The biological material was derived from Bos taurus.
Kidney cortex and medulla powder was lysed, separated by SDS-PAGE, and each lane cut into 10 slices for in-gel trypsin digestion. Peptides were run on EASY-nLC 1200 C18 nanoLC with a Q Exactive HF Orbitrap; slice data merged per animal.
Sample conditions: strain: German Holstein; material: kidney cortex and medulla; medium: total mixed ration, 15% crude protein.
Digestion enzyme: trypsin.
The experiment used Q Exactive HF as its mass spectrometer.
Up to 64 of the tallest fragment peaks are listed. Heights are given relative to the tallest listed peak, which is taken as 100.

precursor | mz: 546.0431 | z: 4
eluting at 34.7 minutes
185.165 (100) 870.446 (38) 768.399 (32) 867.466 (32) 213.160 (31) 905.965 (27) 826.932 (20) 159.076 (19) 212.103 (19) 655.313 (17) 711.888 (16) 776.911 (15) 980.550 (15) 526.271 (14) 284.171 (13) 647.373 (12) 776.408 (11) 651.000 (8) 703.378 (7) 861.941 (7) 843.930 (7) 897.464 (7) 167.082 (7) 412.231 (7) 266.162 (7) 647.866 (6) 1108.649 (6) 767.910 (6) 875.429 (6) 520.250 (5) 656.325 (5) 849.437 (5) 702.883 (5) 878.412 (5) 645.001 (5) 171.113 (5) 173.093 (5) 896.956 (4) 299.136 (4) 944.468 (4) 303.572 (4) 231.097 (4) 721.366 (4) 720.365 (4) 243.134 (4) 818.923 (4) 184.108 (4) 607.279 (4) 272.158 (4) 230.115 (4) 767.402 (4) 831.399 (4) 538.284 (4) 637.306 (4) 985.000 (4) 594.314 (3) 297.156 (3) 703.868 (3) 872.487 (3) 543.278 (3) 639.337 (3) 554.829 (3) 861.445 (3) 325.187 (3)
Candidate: VLGTASTEEGQKIVLENGAHK
Certainty: very high
Other contenders: none
Chemical formula: C93H157N27O33; Precursor mass error: -0.2 ppm; Share of listed intensity explained: 81%; Backbone bonds with an ion: 15 of 20; Species: Bos taurus; Observed mass: 2180.143 Da
Interpreted peaks: 159.076 = GT internal, 171.113 = LG internal, 173.093 = TA internal, 185.165 = a2, 212.103 = GTA-18 internal, 213.160 = b2, 230.115 = GTA internal, 231.097 = TE internal, 243.134 = LE internal, 266.162 = y2-18, 272.158 = LGT internal, 284.171 = y2, 412.231 = y4, 526.271 = y5, 554.829 = y10^2, 637.306 = y6-18, 647.373 = y12^2, 655.313 = y6, 702.883 = y13-18^2, 703.378 = y13-17^2, 711.888 = y13^2, 767.402 = y14-18^2, 767.910 = y14-18^2 M+1, 768.399 = y7, 776.408 = y14^2, 776.911 = y14^2 M+1, 826.932 = y15^2, 861.445 = y16-18^2, 861.941 = y16-17^2, 867.466 = y8, 870.446 = y16^2, 896.956 = y17-18^2, 897.464 = y17-18^2 M+1, 905.965 = y17^2, 980.550 = y9, 985.000 = y19^2, 1108.649 = y10